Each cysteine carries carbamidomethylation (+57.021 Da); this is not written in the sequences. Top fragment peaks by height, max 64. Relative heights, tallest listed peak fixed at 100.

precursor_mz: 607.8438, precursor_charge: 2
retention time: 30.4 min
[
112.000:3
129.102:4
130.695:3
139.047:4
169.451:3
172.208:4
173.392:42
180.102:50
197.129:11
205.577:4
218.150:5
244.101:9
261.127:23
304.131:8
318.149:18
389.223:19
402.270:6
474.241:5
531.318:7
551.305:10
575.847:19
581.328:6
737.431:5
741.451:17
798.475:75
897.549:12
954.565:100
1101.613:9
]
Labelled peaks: 129.102 y1-H2O, 197.129 b2-CH4SO, 218.150 y2, 261.127 b2, 304.131 int M(+15.99)GV, 318.149 b3, 402.270 y4, 474.241 b5, 531.318 y5, 551.305 y11++, 575.847 parent-CH4SO++, 741.451 y7, 798.475 y8, 897.549 y9, 954.565 y10, 1101.613 y11
Candidate peptides:
- IM(+15.99)GVGPIEAIAK: high, 99%
Formula: C54H95N13O16S
Calculated monoisotopic mass: 1213.6740 Da
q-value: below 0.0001
Protein match: Beta-ketoadipyl-CoA thiolase (pcaF2, A0A0D8FSY7)
Position in protein: 281-292

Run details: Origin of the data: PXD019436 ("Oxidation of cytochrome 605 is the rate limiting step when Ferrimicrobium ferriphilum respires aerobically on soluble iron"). The sample was sourced from Ferrimicrobium acidiphilum DSM 19497. Sample conditions: run type: fraction series; strain: DSM 19497; material: cells; fraction: basic reverse phase fraction 10. The proteins were cleaved with trypsin. The instrument was Orbitrap Fusion, and the fragmentation method was HCD.